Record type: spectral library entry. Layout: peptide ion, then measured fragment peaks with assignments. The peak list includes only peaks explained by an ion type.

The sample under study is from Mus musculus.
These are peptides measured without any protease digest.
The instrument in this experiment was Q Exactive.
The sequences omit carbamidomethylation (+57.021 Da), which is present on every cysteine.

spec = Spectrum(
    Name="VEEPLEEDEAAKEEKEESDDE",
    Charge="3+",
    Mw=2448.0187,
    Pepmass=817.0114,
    m_z=np.array([102.06,130.05,148.06,183.15,201.12,211.14,229.12,241.08,243.13,245.08,259.09,263.09,340.19,358.16,469.23,584.26,812.31,851.31,941.36,962.35,980.37,997.91,1046.44,1101.95,1109.40,1237.51,1308.54,1379.58,1752.67,1863.71,1881.72,2073.85,2091.86,2202.89,2220.90,2331.92,2349.95]),
    intensity=np.array([0.069,0.020,0.043,0.067,0.386,0.048,0.470,0.039,0.049,0.025,0.065,0.038,0.043,0.078,0.031,0.049,0.022,0.026,0.018,0.019,0.039,0.040,0.019,0.020,0.049,0.030,0.045,0.017,0.107,0.062,0.102,0.086,1.000,0.232,0.172,0.040,0.042]),
    annotation=["imm E","y1-H2O","y1","PL-CO internal","a2","PL internal","b2","EE-H2O internal","LE internal","y2-H2O","EE internal","y2","EPL internal","b3","EEPL internal","PLEED internal","y14^2","y7","y16^2","y8-H2O","y8","y17^2","y18^2","y19-H2O^2","y9","y10","y11","y12","y15","y16-H2O","y16","y18-H2O","y18","y19-H2O","y19","y20-H2O","y20"]
)
Reliability: near certain, 99%

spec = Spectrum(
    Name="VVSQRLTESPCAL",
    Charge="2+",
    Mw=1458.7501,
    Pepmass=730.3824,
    m_z=np.array([101.07,102.06,132.10,133.04,157.10,171.15,185.09,185.13,199.14,203.14,215.14,217.08,230.10,232.07,258.09,329.13,345.12,363.17,416.16,460.22,547.25,549.30,570.34,620.31,683.42,721.37,885.52,913.51,972.55,982.53,1000.54,1046.53,1079.59,1229.63,1257.62,1261.62,1328.66]),
    intensity=np.array([0.053,0.073,0.103,0.114,0.037,0.396,0.056,0.053,0.231,0.141,0.029,0.026,0.155,0.060,0.364,0.205,0.050,0.092,0.069,0.484,0.150,0.032,0.091,0.034,0.096,0.034,0.082,0.654,0.160,0.309,1.000,0.038,0.047,0.156,0.181,0.292,0.028]),
    annotation=["imm Q","imm E","y1","imm C(cam)","SP-CO internal","a2","SP internal","y2-H2O","b2","y2","LT internal","ES internal","PC-CO internal","CA internal","PC internal","PCA internal","SPC internal","y3","SPCA internal","y4","y5","b10^2","b5","b11-H2O^2","b6","p-H2O^2","a8","b8","a9","b9-H2O","b9","y9","b10-H2O","a11","b11","y11","b12"]
)
Reliability: near certain, 99%

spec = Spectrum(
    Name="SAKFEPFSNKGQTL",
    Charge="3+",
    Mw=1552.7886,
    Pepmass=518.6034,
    m_z=np.array([101.07,120.08,131.08,132.10,159.08,200.14,209.09,215.14,217.13,227.10,233.15,243.15,245.13,269.16,276.17,277.12,287.17,374.17,387.20,400.22,405.21,416.23,434.24,502.27,545.27,563.28,642.32,642.35,643.34,660.34,729.39,730.38,747.40,779.41,807.40,876.45,894.46,973.50,991.52,1175.60,1193.59]),
    intensity=np.array([0.077,1.000,0.199,0.349,0.131,0.044,0.044,0.088,0.110,0.040,0.202,0.051,0.054,0.042,0.041,0.067,0.073,0.037,0.071,0.038,0.066,0.162,0.171,0.121,0.073,0.916,0.038,0.047,0.043,0.678,0.107,0.145,0.395,0.086,0.111,0.045,0.068,0.123,0.038,0.060,0.059]),
    annotation=["imm Q","imm F","a2","y1","b2","AK internal","EP-H2O internal","y2-H2O","PF-CO internal","EP internal","y2","NK internal","PF internal","b3-H2O","KF internal","FE internal","b3","FEP internal","SNKG internal","y4-H2O","KFE internal","b4-H2O","b4","KFEP internal","b5-H2O","b5","b6-H2O","y6-H2O","y6-NH3","b6","y7-H2O","y7-NH3","y7","a7","b7","y8-H2O","y8","y9-H2O","y9","b11-H2O","b11"]
)
Reliability: near certain, 99%

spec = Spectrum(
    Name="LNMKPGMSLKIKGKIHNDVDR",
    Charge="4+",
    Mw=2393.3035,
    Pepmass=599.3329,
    m_z=np.array([110.07,175.12,228.13,389.21,618.28,755.34,868.43,1053.54,1181.63,1294.71,1422.82,1810.99,1890.03,1908.05,2036.14,2167.19,2281.22]),
    intensity=np.array([0.049,0.064,0.107,0.035,0.059,0.114,0.045,0.089,0.113,0.119,0.084,0.077,0.055,1.000,0.154,0.072,0.137]),
    annotation=["imm H","y1","b2","y3","y5","y6","y7","y9","y10","y11","y12","y16","y17-H2O","y17","y18","y19","y20"]
)
Reliability: near certain, 99%

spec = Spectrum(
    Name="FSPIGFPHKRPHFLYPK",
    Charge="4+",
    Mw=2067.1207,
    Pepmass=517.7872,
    m_z=np.array([110.07,120.08,129.10,136.08,147.11,157.10,183.15,185.09,207.11,211.14,226.15,235.11,244.17,268.16,407.23,415.23,495.27,692.38,783.93,860.49,901.49,1322.75,1419.80,1606.86,1623.89,1736.98,1834.02]),
    intensity=np.array([0.166,0.708,0.831,0.288,0.064,0.035,0.320,0.040,0.346,0.084,0.086,0.114,0.219,0.048,0.054,0.032,0.028,0.082,0.018,0.020,0.021,0.129,0.667,0.037,0.820,0.427,1.000]),
    annotation=["imm H","imm F","y1-H2O","imm Y","y1","SP-CO internal","PI-CO internal","SP internal","a2","PI internal","y2-H2O","b2","y2","PIG internal","y3","PIGF internal","PHFL internal","b12-H2O^2","y12^2","y14-NH3^2","y7","y10","y11","y13-NH3","y13","y14","y15"]
)
Reliability: near certain, 99%

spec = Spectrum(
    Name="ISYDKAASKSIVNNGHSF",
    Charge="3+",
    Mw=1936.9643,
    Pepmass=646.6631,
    m_z=np.array([110.07,120.08,136.08,166.09,173.13,201.12,223.11,244.13,251.10,253.12,346.17,366.13,390.18,479.21,561.24,657.28,660.33,675.28,678.34,749.38,756.34,774.35,836.43,869.44,887.44,956.45,964.51,974.46,1033.53,1051.54,1331.67,1441.75,1459.77,1657.87,1685.85,1720.84,1737.85,1738.85,1772.89,1806.88,1824.88]),
    intensity=np.array([1.000,0.477,0.813,0.240,0.765,0.637,0.246,0.248,0.107,0.317,0.097,0.115,0.184,0.116,0.092,0.093,0.131,0.414,0.148,0.229,0.177,0.581,0.135,0.222,0.124,0.208,0.221,0.345,0.136,0.326,0.359,0.167,0.252,0.413,0.449,0.276,0.260,0.344,0.428,0.683,0.734]),
    annotation=["imm H","imm F","imm Y","y1","a2","b2","SY-CO internal","DK internal","SY internal","y2","b3-H2O","SYD internal","y3","b4","y5","y6-H2O","b6-H2O","y6","b6","b7","y7-H2O","y7","b8","y16^2","y8","y9-H2O","b9","y9","b10-H2O","b10","y13","y14-H2O","y14","a16","b16","y16-NH3","y16","y16 13C","b17","y17-H2O","y17"]
)
Reliability: near certain, 99%